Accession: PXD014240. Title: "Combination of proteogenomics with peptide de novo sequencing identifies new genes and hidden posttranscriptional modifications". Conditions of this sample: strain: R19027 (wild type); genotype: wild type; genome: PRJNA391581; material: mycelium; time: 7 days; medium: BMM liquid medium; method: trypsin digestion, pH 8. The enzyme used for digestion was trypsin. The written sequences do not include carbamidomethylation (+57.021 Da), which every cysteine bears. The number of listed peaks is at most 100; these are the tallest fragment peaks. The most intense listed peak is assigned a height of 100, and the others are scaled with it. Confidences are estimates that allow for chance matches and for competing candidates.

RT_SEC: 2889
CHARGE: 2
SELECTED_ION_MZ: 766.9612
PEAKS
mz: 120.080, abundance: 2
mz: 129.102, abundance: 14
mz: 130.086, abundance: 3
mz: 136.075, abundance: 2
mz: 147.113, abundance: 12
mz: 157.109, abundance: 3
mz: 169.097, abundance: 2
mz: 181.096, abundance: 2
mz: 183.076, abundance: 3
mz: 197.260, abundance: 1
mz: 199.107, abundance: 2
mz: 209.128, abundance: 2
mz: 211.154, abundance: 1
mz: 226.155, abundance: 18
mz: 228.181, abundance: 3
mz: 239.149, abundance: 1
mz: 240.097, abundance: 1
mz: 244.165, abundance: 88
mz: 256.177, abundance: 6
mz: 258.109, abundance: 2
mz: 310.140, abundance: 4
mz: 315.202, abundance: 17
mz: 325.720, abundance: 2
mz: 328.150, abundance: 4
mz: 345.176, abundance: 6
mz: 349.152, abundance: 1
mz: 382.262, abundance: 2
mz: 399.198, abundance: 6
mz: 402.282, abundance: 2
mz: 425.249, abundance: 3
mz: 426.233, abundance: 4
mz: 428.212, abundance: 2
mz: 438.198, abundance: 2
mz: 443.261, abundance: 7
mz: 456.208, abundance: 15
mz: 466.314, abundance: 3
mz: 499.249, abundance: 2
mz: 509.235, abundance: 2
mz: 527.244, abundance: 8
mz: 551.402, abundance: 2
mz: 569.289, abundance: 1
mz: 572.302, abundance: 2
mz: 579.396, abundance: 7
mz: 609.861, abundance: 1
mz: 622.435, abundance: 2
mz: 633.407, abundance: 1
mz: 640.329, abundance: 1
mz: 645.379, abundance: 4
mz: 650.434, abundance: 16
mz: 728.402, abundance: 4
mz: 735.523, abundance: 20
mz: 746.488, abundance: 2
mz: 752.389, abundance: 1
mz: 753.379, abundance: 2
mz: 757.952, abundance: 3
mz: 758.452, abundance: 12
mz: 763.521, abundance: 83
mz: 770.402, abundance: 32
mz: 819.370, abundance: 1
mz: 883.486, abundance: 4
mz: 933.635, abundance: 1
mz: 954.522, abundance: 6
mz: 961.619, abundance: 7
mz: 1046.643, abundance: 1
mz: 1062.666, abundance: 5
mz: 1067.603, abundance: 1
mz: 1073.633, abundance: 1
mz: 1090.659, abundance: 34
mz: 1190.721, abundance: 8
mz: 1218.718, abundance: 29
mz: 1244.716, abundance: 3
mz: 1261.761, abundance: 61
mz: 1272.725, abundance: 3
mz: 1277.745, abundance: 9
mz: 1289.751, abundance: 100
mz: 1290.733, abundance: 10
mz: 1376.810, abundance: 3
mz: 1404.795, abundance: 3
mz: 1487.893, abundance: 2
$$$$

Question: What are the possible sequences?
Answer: RVPLIAIPTEQAPK 99%

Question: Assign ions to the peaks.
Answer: b12 (1289.751) | y2 (244.165) | b7 (763.521) | a12 (1261.761) | b10 (1090.659) | y7 (770.402) | b11 (1218.718) | a7 (735.523) | y2-H2O (226.155) | y3 (315.202) | b6 (650.434) | internal-PTEQ (456.208) | y1-H2O (129.102) | y1 (147.113) | precursor-NH3++ (758.452) | y12 (1277.745) | internal-PTEQA (527.244) | a11 (1190.721) | y4 (443.261) | b5 (579.396) | b9 (961.619) | b2 (256.177) | y9 (954.522) | a10 (1062.666) | y4-NH3 (426.233) | internal-PTE (328.150) | internal-PTE-H2O (310.140) | y8 (883.486) | b12++ (645.379) | y13 (1376.810) | a2 (228.181) | precursor-H2O++ (757.952) | b4 (466.314) | y4-H2O (425.249) | y1-NH3 (130.086) | b12-NH3 (1272.725) | b7-NH3 (746.488) | a5 (551.402) | y5 (572.302) | y7-NH3 (753.379) | internal-PT (199.107) | internal-AP (169.097) | internal-EQ (258.109) | internal-PT-H2O (181.096) | a6 (622.435) | b7++ (382.262) | b2-NH3 (239.149) | internal-EQ-H2O (240.097) | y10 (1067.603) | b10-NH3 (1073.633) | b11++ (609.861) | y7-H2O (752.389) | b6-NH3 (633.407)

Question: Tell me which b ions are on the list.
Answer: b2, b4, b5, b6, b7, b9, b10, b11 and b12.

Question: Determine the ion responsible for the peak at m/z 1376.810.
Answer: m/z 1376.810 represents y13, namely the last 13 residues (VPLIAIPTEQAPK), charge 1+.

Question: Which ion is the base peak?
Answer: m/z 1289.751 is identified as b12, representing the first 12 residues (RVPLIAIPTEQA), charge 1+.

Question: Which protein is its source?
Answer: RNB domain-containing protein (SMACR_07544, A0A8S8ZWR5), residues 637 to 650.